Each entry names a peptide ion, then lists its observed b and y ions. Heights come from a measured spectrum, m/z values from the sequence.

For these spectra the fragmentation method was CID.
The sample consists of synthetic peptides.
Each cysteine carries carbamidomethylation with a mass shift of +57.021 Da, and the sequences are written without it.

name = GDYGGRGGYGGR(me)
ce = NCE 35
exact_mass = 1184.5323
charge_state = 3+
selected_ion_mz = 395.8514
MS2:
173.056|90 b2
233.624|20 y4²⁺
246.156|20 y2
290.646|20 y6²⁺
303.178|110 y3
336.119|100 b3
360.657|30 b8²⁺
368.696|30 y7²⁺
397.207|110 y8²⁺
425.718|599 y9²⁺
442.188|40 b9²⁺
466.241|30 y4
499.210|10 b11²⁺
507.249|999 y10²⁺
580.284|20 y6

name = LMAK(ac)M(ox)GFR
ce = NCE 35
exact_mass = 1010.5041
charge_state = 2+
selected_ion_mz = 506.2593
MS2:
175.119|100 y1
245.132|170 b2
316.169|120 b3
317.159|40 b5²⁺
322.187|50 y2
345.669|40 b6²⁺
348.679|40 y5²⁺
379.209|150 y3
384.197|280 y6²⁺
419.204|40 b7²⁺
449.717|270 y7²⁺
526.244|210 y4
633.310|70 b5
690.331|20 b6
696.350|180 y5
767.387|999 y6
837.400|60 b7
898.427|50 y7

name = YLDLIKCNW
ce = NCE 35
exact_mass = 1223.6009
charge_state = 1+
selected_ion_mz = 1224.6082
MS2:
392.182|240 b3
479.171|110 y3
505.266|519 b4
607.266|999 y4
618.350|609 b5
720.350|210 y5
746.445|90 b6
833.434|370 y6
906.475|679 b7
948.461|280 y7
1020.518|799 b8
1061.545|30 y8

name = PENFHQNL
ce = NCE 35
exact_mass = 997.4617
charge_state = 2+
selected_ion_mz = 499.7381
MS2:
227.103|283 b2
246.145|134 y2
313.140|30 b5²⁺
341.146|134 b3
374.203|164 y3
377.169|253 b6²⁺
434.191|999 b7²⁺
488.214|89 b4
511.262|164 y4
625.273|522 b5
658.331|104 y5
753.331|358 b6
772.374|567 y6
867.374|60 b7
901.416|119 y7

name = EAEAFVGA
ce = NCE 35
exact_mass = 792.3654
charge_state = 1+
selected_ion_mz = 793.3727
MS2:
330.130|20 b3
393.213|40 y4
401.167|40 b4
464.250|30 y5
548.235|280 b5
593.293|30 y6
647.304|999 b6
704.325|370 b7